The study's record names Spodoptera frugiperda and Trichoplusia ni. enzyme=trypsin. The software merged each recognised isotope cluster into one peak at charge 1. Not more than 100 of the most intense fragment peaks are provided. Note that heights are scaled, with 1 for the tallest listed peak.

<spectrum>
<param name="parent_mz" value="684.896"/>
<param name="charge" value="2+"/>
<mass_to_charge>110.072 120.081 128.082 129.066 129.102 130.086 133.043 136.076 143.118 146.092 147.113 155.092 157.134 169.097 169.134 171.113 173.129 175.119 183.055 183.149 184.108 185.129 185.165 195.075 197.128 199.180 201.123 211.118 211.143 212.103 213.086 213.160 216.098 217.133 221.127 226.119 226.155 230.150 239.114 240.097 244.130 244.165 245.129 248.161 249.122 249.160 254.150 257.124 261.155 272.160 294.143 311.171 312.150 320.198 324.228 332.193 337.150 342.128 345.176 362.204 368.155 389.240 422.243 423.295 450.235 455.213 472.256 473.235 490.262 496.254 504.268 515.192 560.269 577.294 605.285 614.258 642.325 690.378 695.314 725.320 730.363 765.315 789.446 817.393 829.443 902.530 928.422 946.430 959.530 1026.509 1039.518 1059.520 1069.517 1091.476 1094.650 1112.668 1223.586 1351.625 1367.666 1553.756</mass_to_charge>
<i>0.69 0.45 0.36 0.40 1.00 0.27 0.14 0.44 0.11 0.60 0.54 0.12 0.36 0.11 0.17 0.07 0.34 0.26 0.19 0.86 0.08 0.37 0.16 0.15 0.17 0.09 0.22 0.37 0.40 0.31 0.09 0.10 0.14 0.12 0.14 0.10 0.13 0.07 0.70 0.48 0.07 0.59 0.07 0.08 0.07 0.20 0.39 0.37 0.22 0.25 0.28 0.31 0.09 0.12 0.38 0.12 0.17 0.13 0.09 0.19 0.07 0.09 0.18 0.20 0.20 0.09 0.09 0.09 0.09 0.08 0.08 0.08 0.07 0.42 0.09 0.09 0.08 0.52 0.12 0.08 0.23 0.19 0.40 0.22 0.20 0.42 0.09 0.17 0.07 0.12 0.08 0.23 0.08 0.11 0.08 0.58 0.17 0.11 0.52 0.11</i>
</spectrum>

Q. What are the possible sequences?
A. QQPILVLSQNTK
Match probability: 99%
Also possible: none found

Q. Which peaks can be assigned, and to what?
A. y1-18 = 129.102; y1-17 = 130.086; y1 = 147.113; y2-18 = 230.150; b2-18 = 239.114; b2-17 = 240.097; y2 = 248.161; b2 = 257.124; internal-PIL = 324.228; b3-17 = 337.150; y3-17 = 345.176; y3 = 362.204; internal-PILV = 423.295; b4-17 = 450.235; y4-18 = 472.256; y4-17 = 473.235; y4 = 490.262; y5-17 = 560.269; y5 = 577.294; y6 = 690.378; y7 = 789.446; y8 = 902.530; y10-18 = 1094.650; y10 = 1112.668